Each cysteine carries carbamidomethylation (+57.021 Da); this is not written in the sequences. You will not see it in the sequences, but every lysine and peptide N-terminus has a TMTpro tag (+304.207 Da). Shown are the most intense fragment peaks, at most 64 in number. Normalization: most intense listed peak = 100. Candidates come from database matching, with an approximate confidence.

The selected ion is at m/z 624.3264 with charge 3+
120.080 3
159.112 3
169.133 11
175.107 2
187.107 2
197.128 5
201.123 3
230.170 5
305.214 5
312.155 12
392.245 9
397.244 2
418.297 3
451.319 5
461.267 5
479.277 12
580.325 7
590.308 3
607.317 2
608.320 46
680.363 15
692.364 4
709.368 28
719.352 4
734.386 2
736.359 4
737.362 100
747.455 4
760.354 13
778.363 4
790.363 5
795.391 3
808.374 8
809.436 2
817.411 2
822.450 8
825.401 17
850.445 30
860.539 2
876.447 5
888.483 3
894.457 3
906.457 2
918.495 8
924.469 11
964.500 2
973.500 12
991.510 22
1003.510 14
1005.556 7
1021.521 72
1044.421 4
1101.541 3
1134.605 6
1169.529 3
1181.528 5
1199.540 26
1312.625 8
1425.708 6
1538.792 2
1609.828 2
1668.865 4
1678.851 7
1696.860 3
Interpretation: SSEELPVDIILASVG with a calcium ion in place of two protons (+37.947 Da) (unlocalised) (0.90)
Protein's organism: Mus musculus
Neutral mass: 1869.957 Da
Ions assigned:
- internal SV-28, 159.112
- internal PV-28, 169.133
- y2, 175.107
- internal SV, 187.107
- internal PV, 197.128
- intact tag, 305.214
- b1, 392.245
- b2-18, 461.267
- b2, 479.277
- a3, 580.325
- b3-18, 590.308
- b3, 608.320
- a4, 709.368
- b4-18, 719.352
- b4, 737.362
- a5, 822.450
- y8, 825.401
- b5, 850.445
- y9-18, 906.457
- y9, 924.469
- y10-18, 1003.510
- y10, 1021.521
- y11, 1134.605
- b8-18, 1181.528
- b8, 1199.540
- b9, 1312.625
- b10, 1425.708
- b11, 1538.792
- b12, 1609.828
- a13, 1668.865
- b13-18, 1678.851
- b13, 1696.860

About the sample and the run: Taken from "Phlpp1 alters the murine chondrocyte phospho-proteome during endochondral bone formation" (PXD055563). The sample comes from Mus musculus. Sample conditions: material: chondrocytes; extract: total protein (unenriched); fraction: 11. Peptides were generated by digestion with trypsin. Instrument | Orbitrap Fusion Lumos.